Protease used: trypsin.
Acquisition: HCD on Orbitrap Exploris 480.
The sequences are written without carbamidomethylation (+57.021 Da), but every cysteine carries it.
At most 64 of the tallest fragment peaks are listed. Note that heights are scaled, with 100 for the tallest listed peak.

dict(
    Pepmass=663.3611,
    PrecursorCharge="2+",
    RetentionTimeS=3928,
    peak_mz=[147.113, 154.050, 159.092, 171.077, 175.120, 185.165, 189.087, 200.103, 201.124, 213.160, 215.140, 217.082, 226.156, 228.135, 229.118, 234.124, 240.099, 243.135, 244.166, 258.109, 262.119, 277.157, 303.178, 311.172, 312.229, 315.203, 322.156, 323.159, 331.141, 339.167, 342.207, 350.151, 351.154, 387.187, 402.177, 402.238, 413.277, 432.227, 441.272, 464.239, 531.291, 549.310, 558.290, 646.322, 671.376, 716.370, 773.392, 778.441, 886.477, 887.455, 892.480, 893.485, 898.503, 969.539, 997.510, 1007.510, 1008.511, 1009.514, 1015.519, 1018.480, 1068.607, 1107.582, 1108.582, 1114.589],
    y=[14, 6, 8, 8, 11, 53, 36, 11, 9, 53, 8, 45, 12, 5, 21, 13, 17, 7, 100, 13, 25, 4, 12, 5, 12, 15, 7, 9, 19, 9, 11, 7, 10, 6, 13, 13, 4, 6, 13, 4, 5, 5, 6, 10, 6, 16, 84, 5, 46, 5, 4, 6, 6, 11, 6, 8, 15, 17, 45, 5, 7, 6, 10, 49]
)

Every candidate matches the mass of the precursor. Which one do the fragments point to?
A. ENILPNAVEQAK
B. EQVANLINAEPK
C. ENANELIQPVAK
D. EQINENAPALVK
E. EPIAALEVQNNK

The peptide is EQVANLINAEPK (B).

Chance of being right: 0.90
Peak assignments: 147.11 [y1+]; 226.16 [y2-H2O+]; 240.10 [b2-H2O+]; 244.17 [y2+]; 258.11 [b2+]; 339.17 [b3-H2O+]; 558.29 [y5+]; 671.38 [y6+]; 898.50 [y8+]; 969.54 [y9+]; 1068.61 [y10+]
Apparently also in the isolation window: VIVEIGGQVEQR (2+), giving 175.12 [y1+]; 213.16 [b2+]; 303.18 [y2+]; 312.23 [b3+]; 441.27 [b4+]; 531.29 [y4+]; 716.37 [y6+]; 773.39 [y7+]; 886.48 [y8+]; 1015.52 [y9+]; 1114.59 [y10+]